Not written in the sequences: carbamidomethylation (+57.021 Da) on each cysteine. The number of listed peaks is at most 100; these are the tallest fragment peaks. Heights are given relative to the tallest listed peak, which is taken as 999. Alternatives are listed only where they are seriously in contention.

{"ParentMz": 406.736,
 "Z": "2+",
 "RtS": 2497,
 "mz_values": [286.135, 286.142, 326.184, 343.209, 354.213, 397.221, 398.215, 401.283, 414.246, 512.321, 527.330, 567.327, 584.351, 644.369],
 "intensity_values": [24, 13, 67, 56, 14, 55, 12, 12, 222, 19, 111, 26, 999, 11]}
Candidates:
  DIGIAPAR	99%
Mods: none | Chemical formula: C35H61N11O11 | Monoisotopic mass: 811.4552 Da | Explained intensity: 94% | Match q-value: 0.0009 | Protein match: Internal (Core) protein (A0A6M4B765) | Residues: 109-116 | Precursor neutral mass: 811.457 Da | Order taken from the database: D1-I2, P6-R8
What each peak is: 343.209 [y3] | 414.246 [y4] | 527.330 [y5] | 584.351 [y6] | 286.142 [b3] | 326.184 [y3-NH3] | 397.221 [y4-NH3] | 567.327 [y6-NH3]

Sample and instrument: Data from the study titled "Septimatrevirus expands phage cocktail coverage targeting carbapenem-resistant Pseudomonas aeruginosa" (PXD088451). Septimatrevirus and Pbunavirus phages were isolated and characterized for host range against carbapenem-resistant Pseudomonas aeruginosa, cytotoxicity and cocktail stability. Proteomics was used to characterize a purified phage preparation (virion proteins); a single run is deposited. Digested with trypsin. Instrument used: timsTOF HT.